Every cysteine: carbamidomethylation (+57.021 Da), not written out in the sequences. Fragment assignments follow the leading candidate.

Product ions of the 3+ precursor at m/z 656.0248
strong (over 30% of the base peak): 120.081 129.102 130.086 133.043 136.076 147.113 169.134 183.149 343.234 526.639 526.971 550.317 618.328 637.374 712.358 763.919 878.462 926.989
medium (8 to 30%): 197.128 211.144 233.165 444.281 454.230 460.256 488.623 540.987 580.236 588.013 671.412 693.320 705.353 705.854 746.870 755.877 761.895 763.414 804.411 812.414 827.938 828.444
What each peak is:
mz,ion
618.328,y(16)+++
343.234,y(3)+
147.113,y(1)+
637.374,y(11)++
130.086,y(1)-NH3+
129.102,y(1)-H2O+
878.462,y(15)++
712.358,b(12)++
926.989,y(16)++
763.919,y(13)++ iso1
120.081,immonium F
169.134,internal-PV-CO
183.149,a(2)+
763.414,y(13)++
812.414,b(14)++
828.444,y(14)++ iso1
580.236,internal-PTEHD
211.144,b(2)+
197.128,internal-PV
761.895,b(13)++
693.320,b(6)+
444.281,y(4)+
827.938,y(14)++
671.412,y(7)+
Peptide call: LPTEHDWRLFGAVTPVK - very high
PTMs: none; Formula: C92H140N24O24; Precursor error: +2.7 ppm; Bond coverage: 10 of 16; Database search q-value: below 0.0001; Species: Trichoplusia ni; Observed mass: 1965.053 Da

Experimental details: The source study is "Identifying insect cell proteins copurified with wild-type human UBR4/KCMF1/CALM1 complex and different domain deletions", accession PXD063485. Organism(s): Trichoplusia ni. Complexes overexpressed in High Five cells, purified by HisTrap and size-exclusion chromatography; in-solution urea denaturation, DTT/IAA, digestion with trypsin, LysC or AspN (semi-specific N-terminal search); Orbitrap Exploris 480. The enzyme used for digestion was trypsin. Acquired on Orbitrap Exploris 480 with HCD.